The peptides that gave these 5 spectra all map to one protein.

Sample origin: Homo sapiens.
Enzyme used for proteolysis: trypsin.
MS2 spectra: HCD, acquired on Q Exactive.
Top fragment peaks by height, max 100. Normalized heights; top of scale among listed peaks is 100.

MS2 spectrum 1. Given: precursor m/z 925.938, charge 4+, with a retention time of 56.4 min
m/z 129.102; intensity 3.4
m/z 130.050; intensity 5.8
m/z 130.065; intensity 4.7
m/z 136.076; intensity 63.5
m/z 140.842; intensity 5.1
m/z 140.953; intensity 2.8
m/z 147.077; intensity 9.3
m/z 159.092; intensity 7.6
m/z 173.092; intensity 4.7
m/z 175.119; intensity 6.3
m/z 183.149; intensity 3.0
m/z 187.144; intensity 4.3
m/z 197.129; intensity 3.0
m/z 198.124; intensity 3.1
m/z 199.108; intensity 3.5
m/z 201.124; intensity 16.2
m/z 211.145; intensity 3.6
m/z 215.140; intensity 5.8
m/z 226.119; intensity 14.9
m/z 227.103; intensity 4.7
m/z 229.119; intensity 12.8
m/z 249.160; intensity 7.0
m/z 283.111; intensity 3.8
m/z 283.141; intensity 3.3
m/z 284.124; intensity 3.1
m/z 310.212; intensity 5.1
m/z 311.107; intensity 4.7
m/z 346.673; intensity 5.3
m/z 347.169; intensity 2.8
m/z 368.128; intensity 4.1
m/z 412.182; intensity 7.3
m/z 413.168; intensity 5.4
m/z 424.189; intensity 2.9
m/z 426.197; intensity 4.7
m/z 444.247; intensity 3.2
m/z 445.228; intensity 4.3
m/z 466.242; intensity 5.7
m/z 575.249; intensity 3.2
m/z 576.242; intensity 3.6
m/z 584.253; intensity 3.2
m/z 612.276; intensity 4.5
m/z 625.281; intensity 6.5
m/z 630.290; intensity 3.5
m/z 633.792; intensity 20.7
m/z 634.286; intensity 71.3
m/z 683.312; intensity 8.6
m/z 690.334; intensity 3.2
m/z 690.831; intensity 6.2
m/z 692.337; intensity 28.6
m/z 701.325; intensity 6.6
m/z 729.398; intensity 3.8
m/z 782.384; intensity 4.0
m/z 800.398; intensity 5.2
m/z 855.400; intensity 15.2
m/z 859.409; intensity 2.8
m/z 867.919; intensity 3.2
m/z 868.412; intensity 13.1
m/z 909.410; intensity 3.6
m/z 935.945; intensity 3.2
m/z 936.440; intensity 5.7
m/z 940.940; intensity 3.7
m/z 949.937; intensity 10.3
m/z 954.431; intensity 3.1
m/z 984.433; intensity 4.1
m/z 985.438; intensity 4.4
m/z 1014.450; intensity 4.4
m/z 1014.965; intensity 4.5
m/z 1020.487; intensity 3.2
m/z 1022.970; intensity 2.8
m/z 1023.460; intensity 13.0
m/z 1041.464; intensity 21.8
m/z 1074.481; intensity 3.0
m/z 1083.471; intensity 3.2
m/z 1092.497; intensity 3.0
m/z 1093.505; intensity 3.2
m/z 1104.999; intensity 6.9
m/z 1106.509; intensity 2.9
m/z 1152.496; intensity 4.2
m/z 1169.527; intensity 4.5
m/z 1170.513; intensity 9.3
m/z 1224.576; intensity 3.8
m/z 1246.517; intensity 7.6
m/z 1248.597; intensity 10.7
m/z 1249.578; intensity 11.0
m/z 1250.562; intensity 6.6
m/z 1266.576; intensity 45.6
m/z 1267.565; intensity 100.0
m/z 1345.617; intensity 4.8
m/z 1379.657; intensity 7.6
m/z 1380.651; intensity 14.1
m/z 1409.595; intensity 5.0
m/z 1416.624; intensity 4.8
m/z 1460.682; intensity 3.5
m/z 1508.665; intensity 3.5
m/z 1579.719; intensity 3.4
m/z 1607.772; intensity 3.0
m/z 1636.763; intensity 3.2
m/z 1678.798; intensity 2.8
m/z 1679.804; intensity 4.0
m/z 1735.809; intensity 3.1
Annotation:
136.076  imm Y
159.092  imm W
175.119  y1
183.149  LP-CO internal
198.124  PQ-CO internal
199.108  PE-CO internal
201.124  a2
211.145  LP internal
226.119  PQ internal
227.103  PE internal
229.119  b2
283.111  YM[+15.9949]-CO internal
283.141  PQG internal
311.107  YM[+15.9949] internal
346.673  y5 2+
368.128  GYM[+15.9949] internal
412.182  PQGE internal
424.189  M[+15.9949]YI internal
426.197  b5-H2O
466.242  y3
575.249  PQGEY internal
612.276  b6-H2O
625.281  y10-NH3 2+
630.290  b6
633.792  y10 2+
683.312  b7-H2O
690.334  y11 2+
692.337  y5
701.325  b7
782.384  b8-H2O
800.398  b8
855.400  y6
859.409  b16-H2O 2+
868.412  b16 2+
940.940  b17-H2O 2+
949.937  b17 2+
984.433  y7
985.438  y7 iso1
1014.450  b18-H2O 2+
1023.460  b18 2+
1041.464  y8
1074.481  b10-H2O
1092.497  b10
1093.505  b10 iso1
1104.999  b19 2+
1152.496  y9-NH3
1169.527  y9
1248.597  b11
1266.576  y10
1379.657  y11
1460.682  b13
1607.772  b14
1678.798  b15
1679.804  y27 2+
1735.809  b16
Sequence: VEGGTWAVYERPN[+0.9840]FAGYM[+15.9949]YILPQGEYPEYQR (prob. 95%)

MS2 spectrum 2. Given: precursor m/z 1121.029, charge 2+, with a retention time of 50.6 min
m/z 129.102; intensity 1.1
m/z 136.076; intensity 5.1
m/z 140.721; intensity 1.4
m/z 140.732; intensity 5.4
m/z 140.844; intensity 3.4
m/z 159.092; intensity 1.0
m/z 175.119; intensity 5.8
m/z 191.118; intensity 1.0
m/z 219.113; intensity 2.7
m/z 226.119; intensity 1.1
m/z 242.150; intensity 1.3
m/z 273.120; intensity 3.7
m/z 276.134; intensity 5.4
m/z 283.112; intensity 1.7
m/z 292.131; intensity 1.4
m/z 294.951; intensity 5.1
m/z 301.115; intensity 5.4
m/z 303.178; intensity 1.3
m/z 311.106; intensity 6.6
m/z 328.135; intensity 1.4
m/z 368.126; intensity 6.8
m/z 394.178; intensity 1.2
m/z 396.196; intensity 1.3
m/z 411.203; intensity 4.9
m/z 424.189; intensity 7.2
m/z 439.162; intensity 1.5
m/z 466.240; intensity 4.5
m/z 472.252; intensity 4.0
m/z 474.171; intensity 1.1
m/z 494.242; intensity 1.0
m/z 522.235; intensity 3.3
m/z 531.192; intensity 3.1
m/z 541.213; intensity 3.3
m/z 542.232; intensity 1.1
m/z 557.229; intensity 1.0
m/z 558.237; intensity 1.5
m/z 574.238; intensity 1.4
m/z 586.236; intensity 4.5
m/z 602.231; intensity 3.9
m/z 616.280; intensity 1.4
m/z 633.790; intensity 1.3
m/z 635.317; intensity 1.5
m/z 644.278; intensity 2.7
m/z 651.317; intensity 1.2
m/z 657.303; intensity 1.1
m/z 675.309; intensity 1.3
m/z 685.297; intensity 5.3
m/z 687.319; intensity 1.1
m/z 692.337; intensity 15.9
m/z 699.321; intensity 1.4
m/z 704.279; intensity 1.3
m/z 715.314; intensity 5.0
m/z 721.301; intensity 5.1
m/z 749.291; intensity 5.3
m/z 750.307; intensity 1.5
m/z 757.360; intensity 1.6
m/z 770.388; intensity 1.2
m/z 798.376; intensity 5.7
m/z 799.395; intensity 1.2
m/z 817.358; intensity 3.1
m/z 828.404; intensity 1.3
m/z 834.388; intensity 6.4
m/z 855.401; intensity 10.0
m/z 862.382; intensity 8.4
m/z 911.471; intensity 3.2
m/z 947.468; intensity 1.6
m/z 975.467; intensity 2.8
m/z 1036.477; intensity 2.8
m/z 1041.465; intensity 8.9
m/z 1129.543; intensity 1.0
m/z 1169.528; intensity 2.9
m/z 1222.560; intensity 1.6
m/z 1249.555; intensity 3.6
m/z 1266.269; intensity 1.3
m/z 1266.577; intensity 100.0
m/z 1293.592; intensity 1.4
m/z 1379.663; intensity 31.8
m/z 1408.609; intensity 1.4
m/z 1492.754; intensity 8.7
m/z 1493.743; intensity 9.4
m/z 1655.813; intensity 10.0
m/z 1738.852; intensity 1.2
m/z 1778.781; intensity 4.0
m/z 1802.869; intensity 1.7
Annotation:
136.076  imm Y
175.119  y1
191.118  a2
219.113  b2
226.119  PQ internal
276.134  b3
283.112  YM[+15.9949]-CO internal
292.131  YQ internal
303.178  y2
311.106  YM[+15.9949] internal
368.126  GYM[+15.9949] internal
424.189  M[+15.9949]YI internal
439.162  AGYM[+15.9949] internal
466.240  y3
474.171  YM[+15.9949]Y internal
522.235  b5-CH4SO
531.192  GYM[+15.9949]Y internal
558.237  a5
586.236  b5
633.790  y10 2+
675.309  y5-NH3
685.297  b6-CH4SO
692.337  y5
721.301  a6
749.291  b6
828.404  y13 2+
834.388  a7
855.401  y6
862.382  b7
911.471  b8-CH4SO
947.468  a8
975.467  b8
1041.465  y8
1169.528  y9
1249.555  y10-NH3
1266.577  y10
1379.663  y11
1492.754  y12
1655.813  y13
1738.852  y14-CH4SO
Sequence: FAGYM[+15.9949]YILPQGEYPEYQR (prob. 99%)

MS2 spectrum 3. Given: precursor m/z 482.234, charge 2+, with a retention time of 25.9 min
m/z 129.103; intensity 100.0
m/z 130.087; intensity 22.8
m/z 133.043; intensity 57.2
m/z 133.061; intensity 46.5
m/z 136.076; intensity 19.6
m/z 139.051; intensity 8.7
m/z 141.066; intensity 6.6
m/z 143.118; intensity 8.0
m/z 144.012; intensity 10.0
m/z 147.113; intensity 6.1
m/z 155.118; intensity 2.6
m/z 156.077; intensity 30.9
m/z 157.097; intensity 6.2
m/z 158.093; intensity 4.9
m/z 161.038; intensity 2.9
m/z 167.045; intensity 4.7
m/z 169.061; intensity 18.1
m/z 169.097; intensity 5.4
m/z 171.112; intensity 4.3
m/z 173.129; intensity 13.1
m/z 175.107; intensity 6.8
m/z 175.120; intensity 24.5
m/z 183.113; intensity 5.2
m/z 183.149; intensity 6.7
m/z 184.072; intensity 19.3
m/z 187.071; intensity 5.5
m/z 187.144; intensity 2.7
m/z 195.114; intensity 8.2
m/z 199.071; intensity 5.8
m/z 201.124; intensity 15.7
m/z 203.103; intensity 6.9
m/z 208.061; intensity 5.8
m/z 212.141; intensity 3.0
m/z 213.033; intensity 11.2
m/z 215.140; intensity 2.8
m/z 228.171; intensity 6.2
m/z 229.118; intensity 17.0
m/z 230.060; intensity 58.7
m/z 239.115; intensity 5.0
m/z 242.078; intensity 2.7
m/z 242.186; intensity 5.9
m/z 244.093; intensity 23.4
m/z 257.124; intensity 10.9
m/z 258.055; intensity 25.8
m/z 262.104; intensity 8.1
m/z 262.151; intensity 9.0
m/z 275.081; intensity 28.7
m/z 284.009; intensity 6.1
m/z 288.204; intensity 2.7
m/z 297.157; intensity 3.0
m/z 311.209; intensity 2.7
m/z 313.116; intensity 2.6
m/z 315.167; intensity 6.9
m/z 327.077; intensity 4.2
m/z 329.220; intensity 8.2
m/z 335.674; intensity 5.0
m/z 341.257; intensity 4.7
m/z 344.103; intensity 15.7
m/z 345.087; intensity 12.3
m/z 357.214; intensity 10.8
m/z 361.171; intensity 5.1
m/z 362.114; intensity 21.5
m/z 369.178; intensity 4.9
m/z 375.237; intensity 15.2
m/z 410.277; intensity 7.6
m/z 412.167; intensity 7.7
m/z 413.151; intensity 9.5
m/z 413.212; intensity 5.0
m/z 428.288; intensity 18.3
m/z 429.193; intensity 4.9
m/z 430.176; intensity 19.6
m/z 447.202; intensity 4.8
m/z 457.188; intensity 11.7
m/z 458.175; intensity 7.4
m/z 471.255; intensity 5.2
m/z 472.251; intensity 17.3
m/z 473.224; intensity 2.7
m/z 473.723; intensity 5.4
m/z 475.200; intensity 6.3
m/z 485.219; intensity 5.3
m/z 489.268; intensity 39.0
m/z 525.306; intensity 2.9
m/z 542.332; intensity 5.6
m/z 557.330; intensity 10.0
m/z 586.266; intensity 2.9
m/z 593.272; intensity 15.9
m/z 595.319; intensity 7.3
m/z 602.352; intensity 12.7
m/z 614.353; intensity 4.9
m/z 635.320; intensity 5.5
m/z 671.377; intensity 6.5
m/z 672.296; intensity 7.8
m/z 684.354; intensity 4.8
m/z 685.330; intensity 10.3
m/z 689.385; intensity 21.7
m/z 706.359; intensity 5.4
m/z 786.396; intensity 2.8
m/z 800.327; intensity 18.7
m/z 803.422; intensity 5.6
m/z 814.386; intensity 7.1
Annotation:
133.043  a1
133.061  y2
244.093  y3-H2O
258.055  b2-NH3
262.104  y3
275.081  b2
297.157  NSI-H2O internal
311.209  SIK-H2O internal
315.167  NSI internal
329.220  SIK internal
341.257  IKV internal
344.103  b3-H2O
345.087  b3-NH3
357.214  KVE internal
361.171  y4
362.114  b3
428.288  SIKV internal
447.202  a4
457.188  b4-H2O
458.175  b4-NH3
471.255  y5-H2O
473.224  prec-H2O 2+
473.723  prec-NH3 2+
475.200  b4
489.268  y5
586.266  b5-NH3
602.352  y6
671.377  y7-H2O
684.354  b6-H2O
685.330  b6-NH3
689.385  y7
786.396  y8-NH3
803.422  y8
814.386  b7-NH3
Sequence: C[+57.0215]NSIKVEGG (prob. 99%)

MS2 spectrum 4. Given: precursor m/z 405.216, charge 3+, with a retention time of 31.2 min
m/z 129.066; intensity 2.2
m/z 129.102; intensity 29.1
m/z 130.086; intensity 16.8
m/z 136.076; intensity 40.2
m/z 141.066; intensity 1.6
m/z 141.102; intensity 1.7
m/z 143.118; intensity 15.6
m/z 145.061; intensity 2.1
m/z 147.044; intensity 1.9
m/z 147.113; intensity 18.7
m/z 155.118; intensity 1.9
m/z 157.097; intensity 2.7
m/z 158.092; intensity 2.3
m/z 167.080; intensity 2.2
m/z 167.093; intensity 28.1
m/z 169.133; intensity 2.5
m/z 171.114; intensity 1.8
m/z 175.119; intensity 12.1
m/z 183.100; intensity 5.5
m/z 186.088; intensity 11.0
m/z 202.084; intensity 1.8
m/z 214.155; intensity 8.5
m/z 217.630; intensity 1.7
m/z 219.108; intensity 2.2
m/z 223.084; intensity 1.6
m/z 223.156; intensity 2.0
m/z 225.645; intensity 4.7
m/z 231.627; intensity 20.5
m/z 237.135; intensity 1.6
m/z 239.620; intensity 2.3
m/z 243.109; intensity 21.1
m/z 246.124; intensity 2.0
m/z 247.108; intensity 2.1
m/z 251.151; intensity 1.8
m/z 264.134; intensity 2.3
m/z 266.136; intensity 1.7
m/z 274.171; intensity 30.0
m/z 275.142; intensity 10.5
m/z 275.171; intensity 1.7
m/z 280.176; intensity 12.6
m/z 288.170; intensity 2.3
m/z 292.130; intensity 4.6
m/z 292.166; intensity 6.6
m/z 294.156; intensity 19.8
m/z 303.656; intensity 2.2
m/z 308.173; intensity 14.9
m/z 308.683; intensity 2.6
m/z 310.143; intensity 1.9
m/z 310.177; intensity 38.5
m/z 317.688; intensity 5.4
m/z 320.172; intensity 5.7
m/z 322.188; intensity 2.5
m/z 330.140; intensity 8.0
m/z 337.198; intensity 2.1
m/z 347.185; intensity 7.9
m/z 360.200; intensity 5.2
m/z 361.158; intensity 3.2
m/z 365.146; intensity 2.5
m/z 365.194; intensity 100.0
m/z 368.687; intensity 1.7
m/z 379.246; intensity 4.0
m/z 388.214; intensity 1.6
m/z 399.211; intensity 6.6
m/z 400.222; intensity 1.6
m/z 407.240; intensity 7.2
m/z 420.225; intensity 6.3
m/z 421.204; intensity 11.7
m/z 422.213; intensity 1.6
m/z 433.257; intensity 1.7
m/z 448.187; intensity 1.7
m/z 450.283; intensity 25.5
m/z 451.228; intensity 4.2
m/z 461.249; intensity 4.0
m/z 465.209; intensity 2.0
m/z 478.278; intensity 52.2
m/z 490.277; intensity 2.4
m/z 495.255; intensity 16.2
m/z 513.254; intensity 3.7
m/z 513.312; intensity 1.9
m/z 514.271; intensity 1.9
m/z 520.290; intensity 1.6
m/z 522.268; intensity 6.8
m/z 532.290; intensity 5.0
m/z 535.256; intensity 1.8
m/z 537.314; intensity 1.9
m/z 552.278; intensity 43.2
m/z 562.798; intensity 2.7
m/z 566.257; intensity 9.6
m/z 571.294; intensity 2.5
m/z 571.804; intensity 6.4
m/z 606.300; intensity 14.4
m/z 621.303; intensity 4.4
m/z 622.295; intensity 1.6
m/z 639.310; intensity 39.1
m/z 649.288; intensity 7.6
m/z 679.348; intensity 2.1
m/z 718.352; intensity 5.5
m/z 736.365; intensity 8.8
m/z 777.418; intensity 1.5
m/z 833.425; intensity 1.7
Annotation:
129.102  y1-H2O
130.086  y1-NH3
136.076  imm Y
143.118  a2
145.061  SG internal
147.113  y1
158.092  GQ-CO internal
171.114  b2
183.100  b3 2+
186.088  GQ internal
202.084  SGG internal
239.620  y4-NH3 2+
243.109  GGQ internal
264.134  QY-CO internal
280.176  H[+57.0215]L-CO internal
288.170  b5 2+
292.130  QY internal
292.166  y2-H2O
294.156  VH[+57.0215] internal
308.173  H[+57.0215]L internal
310.177  y2
330.140  SGGQ internal
337.198  a3
347.185  b3-H2O
360.200  b7 2+
365.194  b3
368.687  y7 2+
399.211  prec-H2O 3+
407.240  VH[+57.0215]L internal
420.225  y3-H2O
421.204  y3-NH3
450.283  a4
478.278  b4
495.255  y4
522.268  y9 2+
535.256  y5-NH3
552.278  y5
562.798  y10-H2O 2+
571.804  y10 2+
621.303  y6-H2O
639.310  y6
718.352  y7-H2O
736.365  y7
Sequence: AVH[+57.0215]LPSGGQYK (prob. 85%); or anything else (prob. 15%)

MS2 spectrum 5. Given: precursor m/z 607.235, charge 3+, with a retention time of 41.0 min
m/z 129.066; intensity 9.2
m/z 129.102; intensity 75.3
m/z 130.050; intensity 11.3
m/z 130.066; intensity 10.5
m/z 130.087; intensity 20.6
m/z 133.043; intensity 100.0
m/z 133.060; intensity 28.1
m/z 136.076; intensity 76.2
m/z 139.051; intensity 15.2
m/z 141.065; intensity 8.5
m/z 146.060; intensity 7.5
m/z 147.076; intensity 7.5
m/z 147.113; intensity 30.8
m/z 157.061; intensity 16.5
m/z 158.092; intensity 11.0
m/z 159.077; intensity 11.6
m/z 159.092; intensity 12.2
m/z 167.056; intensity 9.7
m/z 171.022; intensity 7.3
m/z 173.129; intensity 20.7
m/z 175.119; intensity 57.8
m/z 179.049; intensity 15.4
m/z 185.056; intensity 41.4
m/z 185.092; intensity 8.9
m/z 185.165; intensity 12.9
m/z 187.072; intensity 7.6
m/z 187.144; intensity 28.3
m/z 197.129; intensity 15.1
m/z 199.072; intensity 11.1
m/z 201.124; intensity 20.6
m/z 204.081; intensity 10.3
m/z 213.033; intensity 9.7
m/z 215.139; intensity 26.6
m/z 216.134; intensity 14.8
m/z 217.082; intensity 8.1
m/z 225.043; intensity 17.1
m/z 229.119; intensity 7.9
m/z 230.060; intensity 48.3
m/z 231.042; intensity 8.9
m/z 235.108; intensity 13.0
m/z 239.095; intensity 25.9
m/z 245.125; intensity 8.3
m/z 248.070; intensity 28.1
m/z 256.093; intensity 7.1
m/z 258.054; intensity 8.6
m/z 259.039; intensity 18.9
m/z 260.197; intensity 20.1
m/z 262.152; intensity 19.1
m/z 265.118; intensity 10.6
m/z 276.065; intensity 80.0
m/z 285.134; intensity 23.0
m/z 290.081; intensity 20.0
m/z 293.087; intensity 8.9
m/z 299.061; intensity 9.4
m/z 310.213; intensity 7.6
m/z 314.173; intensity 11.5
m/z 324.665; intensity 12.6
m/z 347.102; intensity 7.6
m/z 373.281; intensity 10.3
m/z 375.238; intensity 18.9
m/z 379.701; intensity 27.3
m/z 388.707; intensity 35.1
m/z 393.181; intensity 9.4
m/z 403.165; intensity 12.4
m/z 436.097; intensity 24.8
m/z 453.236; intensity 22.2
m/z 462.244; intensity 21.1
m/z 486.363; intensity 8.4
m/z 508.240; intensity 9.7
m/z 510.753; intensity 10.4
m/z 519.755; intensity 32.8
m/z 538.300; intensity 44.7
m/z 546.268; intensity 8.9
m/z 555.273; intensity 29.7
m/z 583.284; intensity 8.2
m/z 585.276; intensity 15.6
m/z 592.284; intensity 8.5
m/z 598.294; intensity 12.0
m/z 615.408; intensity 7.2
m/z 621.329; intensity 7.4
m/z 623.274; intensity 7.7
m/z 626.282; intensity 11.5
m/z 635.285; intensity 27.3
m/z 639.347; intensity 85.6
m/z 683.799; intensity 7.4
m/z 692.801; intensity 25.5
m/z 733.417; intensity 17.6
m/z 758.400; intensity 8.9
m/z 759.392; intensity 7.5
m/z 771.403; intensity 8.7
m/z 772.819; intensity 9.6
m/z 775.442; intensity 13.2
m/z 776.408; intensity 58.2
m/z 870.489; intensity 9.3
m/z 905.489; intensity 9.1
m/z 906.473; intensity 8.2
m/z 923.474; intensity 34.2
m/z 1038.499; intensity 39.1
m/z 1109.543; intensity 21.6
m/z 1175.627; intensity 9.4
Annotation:
133.043  a1
136.076  imm Y
158.092  y1-NH3
159.077  AD-CO internal
173.129  LS-CO internal
175.119  y1
187.072  AD internal
201.124  LS internal
245.125  y2-NH3
248.070  a2
258.054  b2-H2O
262.152  y2
265.118  TY internal
276.065  b2
285.134  FH internal
347.102  DC[+57.0215]A internal
375.238  y3
379.701  y6-H2O 2+
388.707  y6 2+
436.097  b3
453.236  y7-H2O 2+
462.244  y7 2+
510.753  y8-H2O 2+
519.755  y8 2+
538.300  y4
546.268  y9-H2O 2+
555.273  y9 2+
626.282  y10-H2O 2+
635.285  y10 2+
639.347  y5
683.799  y11-H2O 2+
692.801  y11 2+
758.400  y6-H2O
772.819  y12 2+
776.408  y6
923.474  y7
1038.499  y8
1109.543  y9
Sequence: C[+57.0215]DC[+57.0215]DC[+57.0215]ADFHTYLSR (prob. 99%)

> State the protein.
Gamma-crystallin S (CRYGS, P22914).

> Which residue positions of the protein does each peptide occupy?
CDCDCADFHTYLSR (23-36), CNSIKVEGG (37-45), VEGGTWAVYERPNFAGYMYILPQGEYPEYQR (42-72), FAGYMYILPQGEYPEYQR (55-72), AVHLPSGGQYK (85-95).

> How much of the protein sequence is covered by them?
The coverage comes to 61 of 178 residues, or 34%.